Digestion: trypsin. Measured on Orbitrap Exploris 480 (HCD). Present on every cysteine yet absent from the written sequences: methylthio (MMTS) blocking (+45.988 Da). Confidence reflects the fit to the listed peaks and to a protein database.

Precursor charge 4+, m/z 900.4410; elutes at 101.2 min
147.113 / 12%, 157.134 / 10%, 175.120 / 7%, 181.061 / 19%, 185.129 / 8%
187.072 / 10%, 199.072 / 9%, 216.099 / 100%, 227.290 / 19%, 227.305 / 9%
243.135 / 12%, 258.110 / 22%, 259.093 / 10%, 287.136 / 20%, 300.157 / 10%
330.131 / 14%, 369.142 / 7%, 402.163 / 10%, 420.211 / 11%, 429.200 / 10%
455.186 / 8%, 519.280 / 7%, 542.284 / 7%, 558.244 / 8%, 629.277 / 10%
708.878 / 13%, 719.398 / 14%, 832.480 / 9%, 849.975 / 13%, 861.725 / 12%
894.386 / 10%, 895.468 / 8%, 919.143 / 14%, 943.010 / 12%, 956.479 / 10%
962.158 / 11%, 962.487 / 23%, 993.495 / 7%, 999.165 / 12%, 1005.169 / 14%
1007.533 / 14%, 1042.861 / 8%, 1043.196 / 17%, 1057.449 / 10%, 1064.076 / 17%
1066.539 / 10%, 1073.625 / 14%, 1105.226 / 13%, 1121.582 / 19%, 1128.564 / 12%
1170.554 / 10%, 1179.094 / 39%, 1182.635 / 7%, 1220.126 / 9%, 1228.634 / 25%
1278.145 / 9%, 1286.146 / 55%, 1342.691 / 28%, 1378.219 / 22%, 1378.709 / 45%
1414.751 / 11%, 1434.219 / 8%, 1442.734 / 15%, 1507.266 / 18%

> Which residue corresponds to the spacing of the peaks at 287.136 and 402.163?
The spacing comes out at 115.027. That corresponds to aspartate (D), residue mass 115.027.

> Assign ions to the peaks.
  147.113 y1
  420.211 y4
  519.280 y5
  719.398 y7
  832.480 y8
  1073.625 y10
  1414.751 y13
  849.975 y15 2+
  943.010 y17 2+
  1007.533 y18 2+
  1064.076 y19 2+
  1121.582 y20 2+
  1179.094 y21 2+
  1228.634 y22 2+
  1286.146 y23 2+
  1342.691 y24 2+
  895.468 y24 3+
  1378.219 y25 2+
  919.143 y25 3+
  1442.734 y26 2+
  962.158 y26 3+
  1507.266 y27 2+
  1005.169 y27 3+
  1042.861 y28 3+
  1066.539 y29 3+
  1128.564 y31 3+
  216.099 b2
  287.136 b3
  402.163 b4
  1220.126 y22-NH3 2+
  1434.219 y26-NH3 2+
  199.072 b2-NH3
  455.186 b5-H2O
  157.134 int AL-CO
  185.129 int AL
  187.072 int AD
  243.135 int LE
  258.110 int ADA
  259.093 int EE
  300.157 int DAL
  330.131 int EEA
  429.200 int DALE
  962.487 y26 3+ M+1
  1043.196 y28 3+ M+1
  1378.709 y25 2+ M+1

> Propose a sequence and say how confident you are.
SQADALEEALDVDDLEADRKPEDLQLSIVSGEK (0.99)

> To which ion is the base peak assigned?
Ion b2 is the peak at m/z 216.099: the first 2 residues (SQ), charge 1+.

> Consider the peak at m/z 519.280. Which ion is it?
m/z 519.280 is y5: the last 5 residues (VSGEK), charge 1+.

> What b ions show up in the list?
b2, b3 and b4.